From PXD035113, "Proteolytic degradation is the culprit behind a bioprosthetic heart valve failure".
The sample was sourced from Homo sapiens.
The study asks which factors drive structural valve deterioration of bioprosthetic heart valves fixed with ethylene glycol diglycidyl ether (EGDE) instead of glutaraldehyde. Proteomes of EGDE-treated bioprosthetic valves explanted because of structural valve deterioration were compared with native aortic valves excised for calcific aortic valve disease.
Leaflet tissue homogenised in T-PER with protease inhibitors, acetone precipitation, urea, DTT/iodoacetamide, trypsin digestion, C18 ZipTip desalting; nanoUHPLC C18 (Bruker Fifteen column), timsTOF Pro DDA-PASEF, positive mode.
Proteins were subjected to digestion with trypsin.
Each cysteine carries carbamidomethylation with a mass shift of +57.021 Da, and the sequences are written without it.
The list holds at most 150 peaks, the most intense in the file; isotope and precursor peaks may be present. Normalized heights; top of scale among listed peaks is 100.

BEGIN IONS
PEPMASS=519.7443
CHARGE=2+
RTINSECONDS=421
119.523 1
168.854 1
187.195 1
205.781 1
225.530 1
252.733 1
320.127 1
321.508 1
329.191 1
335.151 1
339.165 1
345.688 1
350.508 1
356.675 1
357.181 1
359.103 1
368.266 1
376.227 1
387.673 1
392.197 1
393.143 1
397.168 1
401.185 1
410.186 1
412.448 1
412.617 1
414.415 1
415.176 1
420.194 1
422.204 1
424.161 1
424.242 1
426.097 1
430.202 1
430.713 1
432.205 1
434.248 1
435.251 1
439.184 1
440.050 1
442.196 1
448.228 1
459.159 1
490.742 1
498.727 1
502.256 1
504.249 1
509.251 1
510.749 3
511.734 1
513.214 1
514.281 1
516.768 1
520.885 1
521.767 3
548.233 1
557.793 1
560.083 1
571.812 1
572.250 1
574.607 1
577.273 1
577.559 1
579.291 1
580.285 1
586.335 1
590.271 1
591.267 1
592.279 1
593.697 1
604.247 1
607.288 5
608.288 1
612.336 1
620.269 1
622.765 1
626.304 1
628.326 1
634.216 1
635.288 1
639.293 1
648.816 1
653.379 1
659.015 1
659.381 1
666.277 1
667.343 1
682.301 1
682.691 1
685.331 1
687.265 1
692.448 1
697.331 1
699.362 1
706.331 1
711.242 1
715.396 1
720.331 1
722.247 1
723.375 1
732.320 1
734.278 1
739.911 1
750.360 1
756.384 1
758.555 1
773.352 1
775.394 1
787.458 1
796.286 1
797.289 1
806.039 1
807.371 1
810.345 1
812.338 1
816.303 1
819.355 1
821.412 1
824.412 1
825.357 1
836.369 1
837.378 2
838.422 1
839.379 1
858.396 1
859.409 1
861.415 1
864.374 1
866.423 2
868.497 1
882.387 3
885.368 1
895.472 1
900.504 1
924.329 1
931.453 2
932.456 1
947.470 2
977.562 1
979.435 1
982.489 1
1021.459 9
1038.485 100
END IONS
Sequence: RAEYSPCR, very likely
Mods: only the fixed ones
Elemental formula: C42H67N15O14S
Error: +2.7 ppm
Matched intensity: 65%
Bond coverage: 5 of 7
Source protein: Integrin alpha-IIb (ITGA2B, P08514)
Location: 171-178
Protein's organism: Homo sapiens
Measured neutral mass: 1037.474 Da
Peak labels: 329.19 a3, 335.15 y2, 357.18 b3, 397.17 y6-H2O^2, 415.18 y3-NH3, 432.21 y3, 579.29 a5, 607.29 b5, 608.29 b5 iso1, 682.30 y5, 836.37 a7, 864.37 b7, 882.39 y7, 1038.49 precursor